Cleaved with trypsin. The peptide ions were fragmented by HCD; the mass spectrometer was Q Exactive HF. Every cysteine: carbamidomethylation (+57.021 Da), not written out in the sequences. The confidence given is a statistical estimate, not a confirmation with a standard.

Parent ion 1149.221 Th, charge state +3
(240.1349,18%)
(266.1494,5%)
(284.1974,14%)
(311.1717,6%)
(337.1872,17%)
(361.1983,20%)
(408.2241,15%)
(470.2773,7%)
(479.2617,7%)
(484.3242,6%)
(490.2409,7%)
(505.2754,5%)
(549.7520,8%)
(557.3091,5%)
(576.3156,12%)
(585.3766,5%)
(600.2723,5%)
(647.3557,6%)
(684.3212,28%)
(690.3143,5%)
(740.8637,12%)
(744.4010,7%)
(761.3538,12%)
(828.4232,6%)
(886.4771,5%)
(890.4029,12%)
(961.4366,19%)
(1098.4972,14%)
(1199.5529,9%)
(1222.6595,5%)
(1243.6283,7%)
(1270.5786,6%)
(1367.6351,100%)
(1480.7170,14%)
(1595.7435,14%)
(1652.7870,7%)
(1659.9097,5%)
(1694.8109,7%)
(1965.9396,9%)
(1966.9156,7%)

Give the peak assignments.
{"y2+": 361.1983, "y3+": 490.2409, "y5+": 690.3143, "y6+": 761.3538, "y7+": 890.4029, "y8+": 961.4366, "y9+": 1098.4972, "y9++": 549.7520, "y10+": 1199.5529, "y10++": 600.2723, "y11+": 1270.5786, "y12+": 1367.6351, "y12++": 684.3212, "y13+": 1480.7170, "y13++": 740.8637, "y14+": 1595.7435, "y15+": 1694.8109, "b3+": 284.1974, "b4+": 470.2773, "b5+": 557.3091, "b8+": 828.4232, "b12+": 1243.6283, "b18+": 1965.9396}

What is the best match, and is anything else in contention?
ALVWSAEATKGEMYDVVDIPATHAEAAEEWR
Estimated confidence: very high, 99%